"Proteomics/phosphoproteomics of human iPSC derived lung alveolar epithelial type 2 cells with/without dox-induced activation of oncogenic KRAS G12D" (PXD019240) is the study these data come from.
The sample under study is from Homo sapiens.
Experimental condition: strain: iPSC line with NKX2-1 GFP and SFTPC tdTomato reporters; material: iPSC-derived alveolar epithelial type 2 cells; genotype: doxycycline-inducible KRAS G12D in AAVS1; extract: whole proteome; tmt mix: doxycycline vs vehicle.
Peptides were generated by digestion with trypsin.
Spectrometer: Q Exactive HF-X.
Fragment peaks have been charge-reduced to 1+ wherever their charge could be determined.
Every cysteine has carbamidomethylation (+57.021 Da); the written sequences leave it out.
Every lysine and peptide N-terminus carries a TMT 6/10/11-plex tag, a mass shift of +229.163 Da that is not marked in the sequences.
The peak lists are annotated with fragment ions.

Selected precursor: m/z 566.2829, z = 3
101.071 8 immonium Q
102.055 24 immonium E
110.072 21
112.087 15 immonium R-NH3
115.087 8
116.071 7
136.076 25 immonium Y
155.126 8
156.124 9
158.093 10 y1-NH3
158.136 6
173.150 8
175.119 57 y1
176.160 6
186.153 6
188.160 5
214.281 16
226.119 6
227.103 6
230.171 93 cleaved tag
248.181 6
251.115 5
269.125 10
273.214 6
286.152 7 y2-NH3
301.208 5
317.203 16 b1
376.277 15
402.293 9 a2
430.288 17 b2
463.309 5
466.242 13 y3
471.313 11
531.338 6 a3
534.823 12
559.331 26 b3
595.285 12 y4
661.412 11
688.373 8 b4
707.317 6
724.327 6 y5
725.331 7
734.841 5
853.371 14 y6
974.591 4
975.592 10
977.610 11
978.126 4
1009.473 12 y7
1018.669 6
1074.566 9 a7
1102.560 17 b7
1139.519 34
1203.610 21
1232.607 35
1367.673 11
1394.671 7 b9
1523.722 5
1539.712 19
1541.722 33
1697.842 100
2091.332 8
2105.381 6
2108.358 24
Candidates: {"SIEEREEEYQR": 0.99}
PTMs: only the fixed ones | Calculated monoisotopic mass: 1695.8267 Da | Bond coverage: 10 of 10 | Observed mass: 1695.827 Da